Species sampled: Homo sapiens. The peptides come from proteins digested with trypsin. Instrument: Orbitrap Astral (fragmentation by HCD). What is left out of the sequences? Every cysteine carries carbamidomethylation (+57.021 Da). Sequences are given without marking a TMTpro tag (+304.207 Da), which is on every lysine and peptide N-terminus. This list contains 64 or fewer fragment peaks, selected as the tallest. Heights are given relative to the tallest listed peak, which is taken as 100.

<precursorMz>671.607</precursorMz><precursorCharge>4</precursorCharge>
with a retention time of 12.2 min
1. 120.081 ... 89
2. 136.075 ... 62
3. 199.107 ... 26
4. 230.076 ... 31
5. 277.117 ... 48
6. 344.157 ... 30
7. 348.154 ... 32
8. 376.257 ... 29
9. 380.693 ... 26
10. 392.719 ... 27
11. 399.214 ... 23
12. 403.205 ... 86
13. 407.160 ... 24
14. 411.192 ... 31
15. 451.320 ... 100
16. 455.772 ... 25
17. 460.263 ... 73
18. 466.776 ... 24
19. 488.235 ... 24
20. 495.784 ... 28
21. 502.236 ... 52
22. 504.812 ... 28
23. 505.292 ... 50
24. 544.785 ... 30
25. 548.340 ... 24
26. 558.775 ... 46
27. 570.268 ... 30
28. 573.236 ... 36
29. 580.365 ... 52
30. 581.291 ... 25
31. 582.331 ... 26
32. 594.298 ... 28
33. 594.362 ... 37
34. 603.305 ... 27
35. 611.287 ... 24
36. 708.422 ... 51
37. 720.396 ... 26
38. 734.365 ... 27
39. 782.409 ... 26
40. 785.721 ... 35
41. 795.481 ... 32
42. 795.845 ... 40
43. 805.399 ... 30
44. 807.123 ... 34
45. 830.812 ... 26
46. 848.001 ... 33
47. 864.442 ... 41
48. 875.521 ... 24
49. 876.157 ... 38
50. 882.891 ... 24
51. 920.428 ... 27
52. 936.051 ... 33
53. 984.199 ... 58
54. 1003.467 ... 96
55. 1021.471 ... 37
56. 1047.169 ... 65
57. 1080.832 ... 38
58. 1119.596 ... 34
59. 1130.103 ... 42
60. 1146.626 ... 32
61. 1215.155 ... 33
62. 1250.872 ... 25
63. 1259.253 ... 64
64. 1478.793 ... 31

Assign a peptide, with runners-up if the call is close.
AEDNADTLALVFEAPNQEK
Confidence in the match: firm
Alternative assignments: -

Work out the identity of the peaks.
451.32 = y1 | 1003.47 = b7-18 | 120.08 = immonium F | 460.26 = y5^2+ | 580.37 = y2 | 708.42 = y3 | 505.29 = b2 | 1021.47 = b7 | 1119.60 = y7 | 348.15 = internal FEA | 1478.79 = y10 | 805.40 = b5 | 376.26 = b1 | 495.78 = y6^2+ | 920.43 = b6 | 734.37 = b4

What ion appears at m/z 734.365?
m/z: 734.365 | Ion: b4 | Description: the first 4 residues (AEDN), charge 1+

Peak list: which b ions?
b1, b2, b4, b5, b6 and b7.

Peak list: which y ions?
y1, y2, y3, y5, y6, y7 and y10.